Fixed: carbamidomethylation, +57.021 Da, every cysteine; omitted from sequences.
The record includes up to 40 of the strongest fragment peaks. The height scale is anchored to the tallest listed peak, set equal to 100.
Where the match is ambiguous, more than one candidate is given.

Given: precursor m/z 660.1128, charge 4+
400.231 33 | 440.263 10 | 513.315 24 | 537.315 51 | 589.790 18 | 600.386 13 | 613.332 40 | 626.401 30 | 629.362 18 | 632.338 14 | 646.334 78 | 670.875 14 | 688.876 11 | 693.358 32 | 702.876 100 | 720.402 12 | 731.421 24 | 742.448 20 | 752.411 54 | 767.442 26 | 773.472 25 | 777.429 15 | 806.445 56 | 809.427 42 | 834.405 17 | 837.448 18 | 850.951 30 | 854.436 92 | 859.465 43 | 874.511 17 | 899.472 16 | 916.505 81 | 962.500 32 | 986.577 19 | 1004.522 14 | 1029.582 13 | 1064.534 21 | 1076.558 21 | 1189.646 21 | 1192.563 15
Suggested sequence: HM(+15.99)VENRPLQGLLVNTLLAQTVM(+15.99)K - 90%
PTMs: oxidation on M2 and oxidation on M22; Molecular formula: C114H197N33O34S2; Monoisotopic mass: 2636.4142 Da; Intensity explained: 43%; Cleavages seen: 7 of 22; Source protein: Oxidoreductase, short chain dehydrogenase/reductase family protein (TGRH88_048960, A0A7J6JVB1); Neutral mass: 2636.422 Da
Fragment assignments:
400.231 33 = none | 440.263 10 = none | 513.315 24 = none | 537.315 51 = none | 589.790 18 = b10++ | 600.386 13 = none | 613.332 40 = none | 626.401 30 = none | 629.362 18 = y6-CH4SO+ | 632.338 14 = none | 646.334 78 = b11++ | 670.875 14 = none | 688.876 11 = none | 693.358 32 = y6+ | 702.876 100 = b12++ | 720.402 12 = none | 731.421 24 = none | 742.448 20 = y7-CH4SO+ | 752.411 54 = b13++ | 767.442 26 = none | 773.472 25 = none | 777.429 15 = none | 806.445 56 = y7+ | 809.427 42 = b14++ | 834.405 17 = none | 837.448 18 = none | 850.951 30 = b15-H2O++ | 854.436 92 = none | 859.465 43 = none | 874.511 17 = none | 899.472 16 = none | 916.505 81 = b16++ | 962.500 32 = none | 986.577 19 = none | 1004.522 14 = none | 1029.582 13 = none | 1064.534 21 = none | 1076.558 21 = none | 1189.646 21 = none | 1192.563 15 = none

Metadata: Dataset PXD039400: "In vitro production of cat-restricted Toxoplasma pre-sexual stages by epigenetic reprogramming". The study's record names Homo sapiens and Toxoplasma gondii RH. Conditions of this sample: strain: RH AP2XII-1 mAID / AP2XI-2 mAID; material: infected human foreskin fibroblast cells; genotype: AP2XII-1 and AP2XI-2 conditional double knockdown (auxin-inducible degron); treatment: indole-3-acetic acid (AP2 depletion); time: 48 h; medium: DMEM with 10% fetal bovine serum. Protease for the digest: trypsin. Measured on Q Exactive HF.